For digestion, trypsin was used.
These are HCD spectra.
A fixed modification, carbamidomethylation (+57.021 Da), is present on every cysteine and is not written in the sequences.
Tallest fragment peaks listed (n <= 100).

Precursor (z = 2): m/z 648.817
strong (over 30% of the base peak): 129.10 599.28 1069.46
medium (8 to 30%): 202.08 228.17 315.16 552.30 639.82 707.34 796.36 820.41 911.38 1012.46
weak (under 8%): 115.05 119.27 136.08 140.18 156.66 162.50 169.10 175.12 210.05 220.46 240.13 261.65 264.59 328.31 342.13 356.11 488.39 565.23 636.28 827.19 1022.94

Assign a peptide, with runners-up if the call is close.
VKGTN(+0.98)EDMVFR, almost certain, 99%

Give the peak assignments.
1069.46 → y9
599.28 → y10++
552.30 → y4
796.36 → y6
911.38 → y7
228.17 → b2
639.82 → prec-H2O++
1012.46 → y8
175.12 → y1

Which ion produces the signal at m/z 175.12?
m/z 175.12: y1, the last residue (R), charge 1+.

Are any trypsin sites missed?
The sequence shows 1: after K2.

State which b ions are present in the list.
b2.